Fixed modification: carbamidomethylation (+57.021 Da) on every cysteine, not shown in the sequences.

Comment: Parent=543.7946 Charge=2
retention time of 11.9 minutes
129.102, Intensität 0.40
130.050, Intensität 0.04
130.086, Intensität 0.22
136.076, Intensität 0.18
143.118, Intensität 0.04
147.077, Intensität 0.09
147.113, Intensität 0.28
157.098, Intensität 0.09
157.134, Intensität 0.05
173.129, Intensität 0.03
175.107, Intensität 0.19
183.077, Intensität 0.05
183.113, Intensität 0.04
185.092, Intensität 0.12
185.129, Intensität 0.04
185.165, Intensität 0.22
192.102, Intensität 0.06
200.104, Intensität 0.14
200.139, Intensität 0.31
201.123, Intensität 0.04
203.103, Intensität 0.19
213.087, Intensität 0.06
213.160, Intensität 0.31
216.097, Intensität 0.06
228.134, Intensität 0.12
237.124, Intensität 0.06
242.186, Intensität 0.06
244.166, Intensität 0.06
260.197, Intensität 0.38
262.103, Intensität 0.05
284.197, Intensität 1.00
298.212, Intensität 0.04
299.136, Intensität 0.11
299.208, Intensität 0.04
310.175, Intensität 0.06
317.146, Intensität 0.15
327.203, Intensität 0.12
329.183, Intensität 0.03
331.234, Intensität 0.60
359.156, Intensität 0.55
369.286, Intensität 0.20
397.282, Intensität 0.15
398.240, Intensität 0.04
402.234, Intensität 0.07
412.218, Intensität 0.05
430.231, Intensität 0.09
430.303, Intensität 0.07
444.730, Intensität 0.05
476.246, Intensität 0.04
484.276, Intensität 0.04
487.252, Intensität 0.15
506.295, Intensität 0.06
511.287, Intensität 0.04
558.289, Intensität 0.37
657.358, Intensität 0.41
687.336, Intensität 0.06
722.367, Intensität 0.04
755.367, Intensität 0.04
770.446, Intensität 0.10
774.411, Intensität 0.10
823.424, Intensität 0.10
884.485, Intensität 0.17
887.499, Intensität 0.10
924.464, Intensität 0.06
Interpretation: TTNLVAKPDQ (almost certain, 99%)
Modified residues: none | Formula: C46H79N13O17 | Precursor error: +2.7 ppm | Cleavages seen: 8 of 9 | Neutral mass: 1085.575 Da | Peptide ends: one end was not made by the enzyme | Order not fixed by the main ion series: none
Ion assignments:
- 147.077: y1
- 262.103: y2
- 359.156: y3
- 487.252: y4
- 558.289: y5
- 657.358: y6
- 329.183: y6(2+)
- 770.446: y7
- 884.485: y8
- 203.103: b2
- 317.146: b3
- 430.231: b4
- 130.050: y1-NH3
- 185.092: b2-H2O
- 299.136: b3-H2O
- 412.218: b4-H2O
- 511.287: b5-H2O
- 175.107: a2
- 402.234: a4
- 284.197: int. LVA
- 299.208: int. VAK
- 327.203: int. NLV
- 398.240: int. NLVA

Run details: Peptides were produced with trypsin as the protease. Acquired with HCD fragmentation.